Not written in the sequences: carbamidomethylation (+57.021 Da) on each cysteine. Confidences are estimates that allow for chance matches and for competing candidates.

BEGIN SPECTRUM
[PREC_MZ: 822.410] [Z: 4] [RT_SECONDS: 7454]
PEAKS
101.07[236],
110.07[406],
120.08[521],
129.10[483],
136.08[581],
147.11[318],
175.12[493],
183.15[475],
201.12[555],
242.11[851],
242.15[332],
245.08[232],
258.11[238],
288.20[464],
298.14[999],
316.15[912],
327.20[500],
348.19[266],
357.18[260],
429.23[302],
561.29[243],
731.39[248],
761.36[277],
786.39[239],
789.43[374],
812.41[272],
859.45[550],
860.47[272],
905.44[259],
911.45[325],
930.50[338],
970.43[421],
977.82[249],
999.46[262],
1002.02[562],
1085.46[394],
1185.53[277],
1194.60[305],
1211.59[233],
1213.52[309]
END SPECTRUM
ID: SGPLSLQEVDEQ[Deamidated]PQHPLHVTYAGAAVDELGK
Probability: 0.40
Could also be: SGPLSLQEVDEQPQHPLHVTYAGAAVDELGK selected as M+1 [0.35]; SGPLSLQ[Deamidated]EVDEQPQHPLHVTYAGAAVDELGK [0.15]
Species: Homo sapiens
Explained peaks for the first candidate: immonium Q at 101.07, immonium H at 110.07, y1-H2O at 129.10, immonium Y at 136.08, y1 at 147.11, b3 at 242.11, int(AAV) at 242.15, int(QEV) at 357.18, y4-NH3 at 429.23, y5 at 561.29, y7 at 731.39, b21 3+ at 786.39, y9 at 859.45, y25 3+ at 911.45, y19 2+ at 1002.02, y12 at 1194.60

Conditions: Species sampled: Homo sapiens. Fragmentation mode: HCD.